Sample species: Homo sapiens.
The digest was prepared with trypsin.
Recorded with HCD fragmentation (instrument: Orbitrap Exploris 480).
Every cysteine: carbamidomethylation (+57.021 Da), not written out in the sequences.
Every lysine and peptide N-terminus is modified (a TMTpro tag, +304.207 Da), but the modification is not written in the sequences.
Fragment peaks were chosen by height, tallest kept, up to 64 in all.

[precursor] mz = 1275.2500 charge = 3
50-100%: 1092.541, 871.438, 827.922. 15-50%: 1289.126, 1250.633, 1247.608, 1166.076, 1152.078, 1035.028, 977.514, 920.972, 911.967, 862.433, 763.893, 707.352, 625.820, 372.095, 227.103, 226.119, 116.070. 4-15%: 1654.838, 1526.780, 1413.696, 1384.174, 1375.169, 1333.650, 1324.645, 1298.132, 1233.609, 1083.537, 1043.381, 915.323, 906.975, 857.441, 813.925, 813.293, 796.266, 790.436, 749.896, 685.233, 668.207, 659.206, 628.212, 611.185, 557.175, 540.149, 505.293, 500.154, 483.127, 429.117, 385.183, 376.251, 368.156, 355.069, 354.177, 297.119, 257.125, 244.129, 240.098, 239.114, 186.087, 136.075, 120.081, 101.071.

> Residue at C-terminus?
P (proline).

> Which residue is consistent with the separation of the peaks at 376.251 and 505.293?
The step is 129.042; glutamate (E) has residue mass 129.043 and matches it.

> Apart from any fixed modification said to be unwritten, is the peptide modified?
Yes (phosphorylation on Y25).

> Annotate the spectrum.
immonium Q 101.071, y1+ 116.070, immonium F 120.081, immonium Y 136.075, int GQ 186.087, y2-H2O+ 226.119, y2-NH3+ 227.103, y2+ 244.129, int QQ 257.125, y3-H2O+ 354.177, int QY[Phospho] 372.095, b1+ 376.251, int QQQ 385.183, int GQY[Phospho] 429.117, int QY[Phospho]Q 500.154, b2+ 505.293, int GQY[Phospho]Q 557.175, b8++ 625.820, int QY[Phospho]QQ 628.212, b9++ 707.352, b10++ 763.893, b4+ 790.436, b11++ 827.922, b12-H2O++ 862.433, b12++ 871.438, b13-H2O++ 911.967, b13++ 920.972, b14++ 977.514, b15++ 1035.028, b16-H2O++ 1083.537, b16++ 1092.541, b17++ 1166.076, b8-NH3+ 1233.609, b18++ 1247.608, b8+ 1250.633, b19-H2O++ 1289.126, b19++ 1298.132, b20-H2O++ 1324.645, b20++ 1333.650, b21-H2O++ 1375.169, b21++ 1384.174, b9+ 1413.696, b10+ 1526.780, b11+ 1654.838

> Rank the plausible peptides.
AEERPTFDYLQSVLDDFYTATEGQY[Phospho]QQQP
Chance of being right: 99%

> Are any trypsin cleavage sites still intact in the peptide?
No.

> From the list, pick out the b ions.
b1, b2, b4, b8, b9, b10, b11, b12, b13, b14, b15, b16, b17, b18, b19, b20 and b21.

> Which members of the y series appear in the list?
y1 and y2.

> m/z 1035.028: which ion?
The m/z 1035.028 peak is b15++, meaning the first 15 residues (AEERPTFDYLQSVLD), charge 2+.